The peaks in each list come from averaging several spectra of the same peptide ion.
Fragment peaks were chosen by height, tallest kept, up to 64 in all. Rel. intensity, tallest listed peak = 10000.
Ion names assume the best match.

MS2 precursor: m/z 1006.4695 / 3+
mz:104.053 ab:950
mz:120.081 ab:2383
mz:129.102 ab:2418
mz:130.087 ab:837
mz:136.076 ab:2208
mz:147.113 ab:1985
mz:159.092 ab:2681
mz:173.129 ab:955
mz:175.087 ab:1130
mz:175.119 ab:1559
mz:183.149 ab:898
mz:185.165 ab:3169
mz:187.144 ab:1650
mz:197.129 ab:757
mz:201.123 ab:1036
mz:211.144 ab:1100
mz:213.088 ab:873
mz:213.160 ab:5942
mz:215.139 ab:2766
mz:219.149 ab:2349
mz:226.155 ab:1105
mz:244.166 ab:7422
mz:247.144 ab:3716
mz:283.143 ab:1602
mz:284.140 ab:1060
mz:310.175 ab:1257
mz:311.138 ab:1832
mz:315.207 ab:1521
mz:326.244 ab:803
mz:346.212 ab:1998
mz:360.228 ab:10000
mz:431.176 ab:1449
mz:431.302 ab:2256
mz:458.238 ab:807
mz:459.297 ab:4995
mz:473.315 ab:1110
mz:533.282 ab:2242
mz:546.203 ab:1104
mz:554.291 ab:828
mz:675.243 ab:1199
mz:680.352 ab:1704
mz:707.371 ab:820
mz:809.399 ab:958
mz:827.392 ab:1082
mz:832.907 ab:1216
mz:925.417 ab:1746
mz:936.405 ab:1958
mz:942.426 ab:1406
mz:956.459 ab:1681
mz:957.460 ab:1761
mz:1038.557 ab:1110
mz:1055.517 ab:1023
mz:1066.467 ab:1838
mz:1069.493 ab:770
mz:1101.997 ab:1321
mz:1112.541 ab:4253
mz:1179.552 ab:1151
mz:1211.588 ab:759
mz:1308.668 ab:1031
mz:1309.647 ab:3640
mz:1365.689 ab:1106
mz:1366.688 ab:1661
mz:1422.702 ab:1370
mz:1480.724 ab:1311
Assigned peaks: imm M = 104.053; y1-H2O = 129.102; y1-NH3 = 130.087; imm Y = 136.076; y1 = 147.113; imm W = 159.092; a2 = 173.129; b2 = 201.123; y2 = 310.175; b4 = 458.238; y4 = 554.291; y7-H2O = 809.399; y7 = 827.392; y8-NH3 = 925.417; y8 = 942.426; y17-NH3 2+ = 957.460; y9 = 1055.517; b11-H2O = 1069.493; y10 = 1112.541; y11 = 1211.588
Best candidate: SLWAGDAETGVTIMQMDVGLDTGDMLYK, 90%
Modifications: none | Bond coverage: 10 of 27 | Protein match: Methionyl-tRNA formyltransferase (fmt, P23882)

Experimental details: Sample source (organism): Escherichia coli. Fragmentation used: HCD.